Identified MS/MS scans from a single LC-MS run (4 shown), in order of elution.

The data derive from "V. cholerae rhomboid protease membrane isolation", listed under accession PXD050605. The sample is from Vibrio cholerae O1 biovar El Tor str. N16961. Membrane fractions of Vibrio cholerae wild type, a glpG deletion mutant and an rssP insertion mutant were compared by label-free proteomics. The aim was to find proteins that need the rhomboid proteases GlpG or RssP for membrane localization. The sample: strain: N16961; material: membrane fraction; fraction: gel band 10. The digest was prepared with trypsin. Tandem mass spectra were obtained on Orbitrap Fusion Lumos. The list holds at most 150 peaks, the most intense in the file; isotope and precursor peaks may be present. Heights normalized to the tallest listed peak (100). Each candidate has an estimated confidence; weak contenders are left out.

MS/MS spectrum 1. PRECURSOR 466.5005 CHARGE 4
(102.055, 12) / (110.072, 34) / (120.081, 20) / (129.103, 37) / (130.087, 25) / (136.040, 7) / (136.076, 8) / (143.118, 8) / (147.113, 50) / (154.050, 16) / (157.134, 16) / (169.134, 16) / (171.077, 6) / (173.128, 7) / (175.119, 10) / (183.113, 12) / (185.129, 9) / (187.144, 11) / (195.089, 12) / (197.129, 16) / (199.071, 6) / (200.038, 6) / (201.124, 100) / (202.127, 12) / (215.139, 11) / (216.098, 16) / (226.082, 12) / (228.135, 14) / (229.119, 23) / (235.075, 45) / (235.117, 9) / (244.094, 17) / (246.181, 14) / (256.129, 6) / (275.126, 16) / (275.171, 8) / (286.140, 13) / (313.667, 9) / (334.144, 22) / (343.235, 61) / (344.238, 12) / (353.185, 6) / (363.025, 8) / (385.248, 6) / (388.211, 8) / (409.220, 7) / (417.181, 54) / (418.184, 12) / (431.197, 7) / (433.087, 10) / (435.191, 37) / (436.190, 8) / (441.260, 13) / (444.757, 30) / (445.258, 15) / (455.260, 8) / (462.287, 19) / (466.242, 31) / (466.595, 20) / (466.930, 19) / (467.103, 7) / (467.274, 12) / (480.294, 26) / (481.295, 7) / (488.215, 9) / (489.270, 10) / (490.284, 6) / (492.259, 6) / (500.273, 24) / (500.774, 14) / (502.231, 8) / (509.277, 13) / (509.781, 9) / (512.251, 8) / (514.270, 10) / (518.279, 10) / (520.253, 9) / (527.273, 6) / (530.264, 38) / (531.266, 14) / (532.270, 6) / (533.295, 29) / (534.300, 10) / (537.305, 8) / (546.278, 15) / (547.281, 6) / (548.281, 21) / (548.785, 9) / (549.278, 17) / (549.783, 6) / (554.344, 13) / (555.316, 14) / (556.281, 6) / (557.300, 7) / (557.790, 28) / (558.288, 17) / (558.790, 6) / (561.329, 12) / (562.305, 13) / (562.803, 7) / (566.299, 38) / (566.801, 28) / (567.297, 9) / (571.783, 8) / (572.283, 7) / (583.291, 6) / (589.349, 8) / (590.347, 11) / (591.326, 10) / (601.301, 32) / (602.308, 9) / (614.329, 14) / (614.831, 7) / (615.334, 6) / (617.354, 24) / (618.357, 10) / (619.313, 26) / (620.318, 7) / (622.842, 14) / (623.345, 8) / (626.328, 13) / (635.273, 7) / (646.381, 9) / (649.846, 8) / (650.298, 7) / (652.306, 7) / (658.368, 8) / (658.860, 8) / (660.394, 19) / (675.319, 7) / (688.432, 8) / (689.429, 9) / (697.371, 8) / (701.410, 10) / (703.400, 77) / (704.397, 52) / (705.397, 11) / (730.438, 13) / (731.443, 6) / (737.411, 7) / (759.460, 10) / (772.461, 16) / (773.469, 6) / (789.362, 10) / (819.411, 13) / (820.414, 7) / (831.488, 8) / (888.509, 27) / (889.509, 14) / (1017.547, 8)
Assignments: 147.113 -> y1, 246.181 -> y2, 343.235 -> y3, 480.294 -> y4, 617.354 -> y5, 730.438 -> y6, 831.488 -> y7, 888.509 -> y8, 444.757 -> y8^2+, 1017.547 -> y9, 509.277 -> y9^2+, 566.299 -> y10^2+, 622.842 -> y11^2+, 658.368 -> y12^2+, 235.075 -> b2, 334.144 -> b3, 435.191 -> b4, 548.281 -> b5, 619.313 -> b6, 129.103 -> y1-H2O, 130.087 -> y1-NH3, 462.287 -> y4-H2O, 500.273 -> y9-H2O^2+, 557.300 -> y10-H2O^2+, 557.790 -> y10-NH3^2+, 614.329 -> y11-NH3^2+, 649.846 -> y12-NH3^2+, 171.077 -> b2-CH4SO, 417.181 -> b4-H2O, 530.264 -> b5-H2O, 555.316 -> b6-CH4SO, 601.301 -> b6-H2O, 157.134 -> IA-CO internal, 169.134 -> PV-CO internal, 173.128 -> VT-CO internal, 183.113 -> VT-H2O internal, 185.129 -> IA internal, 187.144 -> TI-CO internal, 197.129 -> PV internal, 201.124 -> VT internal, 215.139 -> TI internal, 216.098 -> NE-CO internal, 226.082 -> NE-H2O internal, 228.135 -> LN internal, 235.117 -> HP internal, 244.094 -> NE internal, 275.126 -> HH internal, 385.248 -> VTIA internal, 388.211 -> LHH internal, 409.220 -> GTLH internal, 102.055 -> immonium E, 110.072 -> immonium H, 202.127 -> VT internal iso1, 344.238 -> y3 iso1, 418.184 -> b4-H2O iso1, 436.190 -> b4 iso1, 445.258 -> y8^2+ iso1, 481.295 -> y4 iso1, 500.774 -> y9-H2O^2+ iso1, 509.781 -> y9^2+ iso1, 531.266 -> b5-H2O iso1, 532.270 -> b5-H2O iso2, 558.288 -> y10-NH3^2+ iso1, 558.790 -> y10-NH3^2+ iso2, 566.801 -> y10^2+ iso1, 602.308 -> b6-H2O iso1, 614.831 -> y11-NH3^2+ iso1, 615.334 -> y11-NH3^2+ iso2, 618.357 -> y5 iso1, 620.318 -> b6 iso1, 623.345 -> y11^2+ iso1, 731.443 -> y6 iso1, 889.509 -> y8 iso1
Sequences that fit:
#1 SM(+15.99)VTIALNEGTLHHPVK (99%)
Precursor mass error: +0.5 ppm

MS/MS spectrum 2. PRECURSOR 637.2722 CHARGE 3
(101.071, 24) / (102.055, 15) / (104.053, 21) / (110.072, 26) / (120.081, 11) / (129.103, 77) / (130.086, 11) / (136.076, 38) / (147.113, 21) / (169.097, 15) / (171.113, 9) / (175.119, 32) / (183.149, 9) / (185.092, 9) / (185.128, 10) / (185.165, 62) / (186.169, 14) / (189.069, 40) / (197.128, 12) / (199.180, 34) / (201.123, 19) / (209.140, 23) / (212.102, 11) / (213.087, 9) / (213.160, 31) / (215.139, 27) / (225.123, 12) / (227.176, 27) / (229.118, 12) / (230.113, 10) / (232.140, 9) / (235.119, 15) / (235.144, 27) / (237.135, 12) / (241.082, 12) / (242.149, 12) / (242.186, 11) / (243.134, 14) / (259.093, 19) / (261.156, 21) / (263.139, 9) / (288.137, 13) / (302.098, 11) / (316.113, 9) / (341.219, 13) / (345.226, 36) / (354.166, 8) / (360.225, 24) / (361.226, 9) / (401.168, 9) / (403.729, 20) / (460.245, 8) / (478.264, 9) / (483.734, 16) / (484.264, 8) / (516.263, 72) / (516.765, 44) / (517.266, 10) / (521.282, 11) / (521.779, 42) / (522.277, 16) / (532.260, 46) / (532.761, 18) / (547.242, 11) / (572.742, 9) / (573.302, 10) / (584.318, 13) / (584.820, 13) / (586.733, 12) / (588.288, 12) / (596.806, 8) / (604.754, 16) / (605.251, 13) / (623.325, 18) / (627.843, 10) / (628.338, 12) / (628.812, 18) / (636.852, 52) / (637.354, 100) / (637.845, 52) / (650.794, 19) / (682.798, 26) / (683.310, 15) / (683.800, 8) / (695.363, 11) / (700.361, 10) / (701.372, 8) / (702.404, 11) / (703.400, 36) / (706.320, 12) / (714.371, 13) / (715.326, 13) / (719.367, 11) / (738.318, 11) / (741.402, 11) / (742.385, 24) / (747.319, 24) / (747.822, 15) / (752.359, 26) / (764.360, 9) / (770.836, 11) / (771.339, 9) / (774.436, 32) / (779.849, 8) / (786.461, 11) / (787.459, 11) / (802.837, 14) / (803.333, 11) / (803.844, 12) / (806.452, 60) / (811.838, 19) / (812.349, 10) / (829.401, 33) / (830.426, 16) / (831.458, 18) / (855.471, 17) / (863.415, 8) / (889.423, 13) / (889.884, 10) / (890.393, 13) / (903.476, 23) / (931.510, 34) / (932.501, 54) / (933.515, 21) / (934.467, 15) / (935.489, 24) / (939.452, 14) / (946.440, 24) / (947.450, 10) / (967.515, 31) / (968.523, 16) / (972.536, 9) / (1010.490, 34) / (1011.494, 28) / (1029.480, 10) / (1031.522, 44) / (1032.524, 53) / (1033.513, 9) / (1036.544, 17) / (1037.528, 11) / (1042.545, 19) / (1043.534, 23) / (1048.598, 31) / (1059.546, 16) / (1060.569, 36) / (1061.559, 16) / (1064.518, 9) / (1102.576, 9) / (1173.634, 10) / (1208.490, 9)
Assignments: 175.119 -> y1, 345.226 -> y3, 752.359 -> y6, 889.423 -> y7, 946.440 -> y8, 547.242 -> y9^2+, 1208.490 -> y10, 604.754 -> y10^2+, 682.798 -> y12^2+, 747.319 -> y13^2+, 811.838 -> y14^2+, 889.884 -> y16^2+, 189.069 -> b2, 288.137 -> b3, 715.326 -> y13-CH4SO^2+, 738.318 -> y13-H2O^2+, 779.849 -> y14-CH4SO^2+, 802.837 -> y14-H2O^2+, 102.055 -> immonium E, 104.053 -> immonium M, 110.072 -> immonium H, 136.076 -> immonium Y, 605.251 -> y10^2+ iso1, 747.822 -> y13^2+ iso1, 803.333 -> y14-H2O^2+ iso1, 890.393 -> y16^2+ iso1, 947.450 -> y8 iso1
Sequences that fit:
#1 MGVEEGVDM(+15.99)GHEYDGIR (99%)
Precursor mass error: -1.8 ppm
Likely co-fragmented peptide: ELEEAGATVEVK (2+), giving 147.113 -> y1, 243.134 -> b2, 703.400 -> y7, 774.436 -> y8, 903.476 -> y9, 1029.480 -> b10, 1032.524 -> y10

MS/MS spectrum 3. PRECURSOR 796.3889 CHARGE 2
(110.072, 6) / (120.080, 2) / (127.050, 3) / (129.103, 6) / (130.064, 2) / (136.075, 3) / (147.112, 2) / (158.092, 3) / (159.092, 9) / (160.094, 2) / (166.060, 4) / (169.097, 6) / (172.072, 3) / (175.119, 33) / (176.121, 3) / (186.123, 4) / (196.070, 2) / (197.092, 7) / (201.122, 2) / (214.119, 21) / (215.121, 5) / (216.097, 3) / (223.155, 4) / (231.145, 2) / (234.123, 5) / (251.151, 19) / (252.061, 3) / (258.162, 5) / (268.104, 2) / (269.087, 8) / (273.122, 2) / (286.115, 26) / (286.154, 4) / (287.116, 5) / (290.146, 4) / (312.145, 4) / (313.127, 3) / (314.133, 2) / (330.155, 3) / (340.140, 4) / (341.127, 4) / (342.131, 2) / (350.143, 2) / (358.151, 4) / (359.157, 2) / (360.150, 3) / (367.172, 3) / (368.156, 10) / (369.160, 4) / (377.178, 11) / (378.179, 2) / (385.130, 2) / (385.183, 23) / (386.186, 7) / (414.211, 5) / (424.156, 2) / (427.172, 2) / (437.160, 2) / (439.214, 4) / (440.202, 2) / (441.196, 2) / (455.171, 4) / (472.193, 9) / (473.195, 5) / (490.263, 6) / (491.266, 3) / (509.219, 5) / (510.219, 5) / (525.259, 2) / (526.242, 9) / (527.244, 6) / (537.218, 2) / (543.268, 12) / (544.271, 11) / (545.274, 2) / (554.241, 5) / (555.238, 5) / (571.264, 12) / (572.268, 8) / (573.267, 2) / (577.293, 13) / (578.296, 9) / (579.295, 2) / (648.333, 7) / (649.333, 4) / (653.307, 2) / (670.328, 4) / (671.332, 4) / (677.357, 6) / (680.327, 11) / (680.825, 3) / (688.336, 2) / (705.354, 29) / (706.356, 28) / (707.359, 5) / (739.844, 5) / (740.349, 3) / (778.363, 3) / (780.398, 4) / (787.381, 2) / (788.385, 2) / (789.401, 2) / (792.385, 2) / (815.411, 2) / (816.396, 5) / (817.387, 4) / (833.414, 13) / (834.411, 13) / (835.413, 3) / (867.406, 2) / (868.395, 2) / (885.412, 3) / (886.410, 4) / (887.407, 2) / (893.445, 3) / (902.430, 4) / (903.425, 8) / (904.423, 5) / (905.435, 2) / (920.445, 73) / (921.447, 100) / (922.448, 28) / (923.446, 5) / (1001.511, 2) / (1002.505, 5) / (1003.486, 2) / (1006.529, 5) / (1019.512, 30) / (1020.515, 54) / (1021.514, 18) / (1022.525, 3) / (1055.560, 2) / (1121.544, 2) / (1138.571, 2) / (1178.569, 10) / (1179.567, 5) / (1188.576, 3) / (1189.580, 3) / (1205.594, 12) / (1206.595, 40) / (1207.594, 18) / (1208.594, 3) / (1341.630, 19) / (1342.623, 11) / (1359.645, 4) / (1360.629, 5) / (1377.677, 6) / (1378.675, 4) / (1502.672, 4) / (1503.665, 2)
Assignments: 175.119 -> y1, 677.357 -> y6, 792.385 -> y7, 1006.529 -> y9, 1121.544 -> y10, 1178.569 -> y11, 1341.630 -> y12, 739.844 -> y13^2+, 251.151 -> b2, 414.211 -> b3, 158.092 -> y1-NH3, 223.155 -> a2, 787.381 -> prec-H2O^2+, 110.072 -> immonium H, 136.075 -> immonium Y, 176.121 -> y1 iso1, 740.349 -> y13^2+ iso1, 1179.567 -> y11 iso1, 1342.623 -> y12 iso1
Sequences that fit:
#1 LHYGDLTDSSNLTR (90%)
Precursor mass error: -0.3 ppm

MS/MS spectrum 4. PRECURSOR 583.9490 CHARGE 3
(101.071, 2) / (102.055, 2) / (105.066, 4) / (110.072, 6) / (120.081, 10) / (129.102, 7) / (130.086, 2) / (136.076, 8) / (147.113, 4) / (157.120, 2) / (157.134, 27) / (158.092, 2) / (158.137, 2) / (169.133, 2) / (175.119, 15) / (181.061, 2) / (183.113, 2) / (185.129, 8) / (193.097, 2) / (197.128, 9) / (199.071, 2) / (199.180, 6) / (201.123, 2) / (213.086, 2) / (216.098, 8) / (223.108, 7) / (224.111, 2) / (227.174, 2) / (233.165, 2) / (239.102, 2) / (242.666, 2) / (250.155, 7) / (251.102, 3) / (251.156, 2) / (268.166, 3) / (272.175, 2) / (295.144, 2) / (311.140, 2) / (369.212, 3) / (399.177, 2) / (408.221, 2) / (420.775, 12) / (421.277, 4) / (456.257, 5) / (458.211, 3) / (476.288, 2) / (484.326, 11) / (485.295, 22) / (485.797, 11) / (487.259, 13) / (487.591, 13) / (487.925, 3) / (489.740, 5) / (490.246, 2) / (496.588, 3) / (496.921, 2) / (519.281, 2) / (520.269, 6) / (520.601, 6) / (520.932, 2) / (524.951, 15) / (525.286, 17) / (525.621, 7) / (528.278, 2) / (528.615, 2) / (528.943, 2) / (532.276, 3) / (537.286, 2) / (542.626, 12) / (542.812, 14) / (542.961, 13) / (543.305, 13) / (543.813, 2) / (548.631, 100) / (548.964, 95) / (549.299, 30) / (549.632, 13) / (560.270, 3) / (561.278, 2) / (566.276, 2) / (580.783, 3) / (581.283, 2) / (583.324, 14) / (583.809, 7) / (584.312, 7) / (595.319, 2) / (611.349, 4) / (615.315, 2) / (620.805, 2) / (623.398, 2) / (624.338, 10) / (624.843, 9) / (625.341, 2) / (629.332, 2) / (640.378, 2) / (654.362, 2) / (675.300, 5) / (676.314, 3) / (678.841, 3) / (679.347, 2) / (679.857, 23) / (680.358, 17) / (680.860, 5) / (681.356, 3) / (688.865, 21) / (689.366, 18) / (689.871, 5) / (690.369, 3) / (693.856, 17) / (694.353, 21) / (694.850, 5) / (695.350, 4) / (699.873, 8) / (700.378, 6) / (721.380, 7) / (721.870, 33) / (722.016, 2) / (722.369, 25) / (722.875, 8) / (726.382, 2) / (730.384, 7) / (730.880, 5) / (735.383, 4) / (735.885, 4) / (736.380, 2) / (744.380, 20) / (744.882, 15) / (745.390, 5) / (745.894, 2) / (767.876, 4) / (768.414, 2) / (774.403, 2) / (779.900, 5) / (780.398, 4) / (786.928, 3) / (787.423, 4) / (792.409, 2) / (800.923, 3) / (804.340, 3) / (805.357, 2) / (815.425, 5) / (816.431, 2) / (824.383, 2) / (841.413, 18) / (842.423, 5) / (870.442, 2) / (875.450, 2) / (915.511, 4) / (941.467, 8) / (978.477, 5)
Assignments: 175.119 -> y1, 615.315 -> y5, 841.413 -> y7, 978.477 -> y8, 489.740 -> y8^2+, 620.805 -> y10^2+, 694.353 -> y11^2+, 767.876 -> y12^2+, 216.098 -> b2, 158.092 -> y1-NH3, 824.383 -> y7-NH3, 199.071 -> b2-NH3, 101.071 -> immonium Q, 102.055 -> immonium E, 110.072 -> immonium H, 120.081 -> immonium F, 136.076 -> immonium Y, 490.246 -> y8^2+ iso1, 694.850 -> y11^2+ iso1, 695.350 -> y11^2+ iso2, 842.423 -> y7 iso1
Sequences that fit:
#1 SQFFYVHPENPQTR (90%)
Precursor mass error: -1.1 ppm